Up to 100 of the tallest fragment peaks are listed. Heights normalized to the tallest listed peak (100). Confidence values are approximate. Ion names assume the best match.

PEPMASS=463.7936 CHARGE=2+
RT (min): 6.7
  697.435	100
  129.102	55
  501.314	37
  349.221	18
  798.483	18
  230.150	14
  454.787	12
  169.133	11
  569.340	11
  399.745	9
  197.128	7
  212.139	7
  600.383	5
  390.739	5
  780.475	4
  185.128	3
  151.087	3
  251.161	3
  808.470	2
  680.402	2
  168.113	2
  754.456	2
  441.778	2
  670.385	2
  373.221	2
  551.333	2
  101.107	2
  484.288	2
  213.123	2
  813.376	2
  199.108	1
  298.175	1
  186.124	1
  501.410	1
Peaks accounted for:
101.107 → a1
129.102 → y1-H2O
169.133 → internal-PV-CO
197.128 → internal-PV
199.108 → internal-TP
212.139 → b2-H2O
213.123 → b2-NH3
230.150 → b2
251.161 → y4^2+
298.175 → internal-TPV
349.221 → y6^2+
390.739 → b7^2+
399.745 → y7^2+
454.787 → prec-H2O^2+
484.288 → y4-NH3
501.314 → y4
551.333 → internal-PVPTR
600.383 → y5
680.402 → y6-NH3
697.435 → y6
780.475 → b7
798.483 → y7
Interpretation: KTPVPTRK - 0.99
PTMs: none
Theoretical neutral mass: 925.5709 Da
Intensity explained: 90%
Bonds covered: 5 of 7
Species: Akkermansia muciniphila
Observed mass: 925.573 Da
Order not fixed by the main ion series: P5-R7

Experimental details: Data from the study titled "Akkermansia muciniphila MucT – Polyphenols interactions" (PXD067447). This sample is of Akkermansia muciniphila ATCC BAA-835 origin. Sample conditions: strain: MucT (ATCC BAA-835); material: cells; medium: basal medium; treatment: vehicle control; time: 21 h. Enzyme used for proteolysis: trypsin. Run on Orbitrap Exploris 480, fragmented with HCD.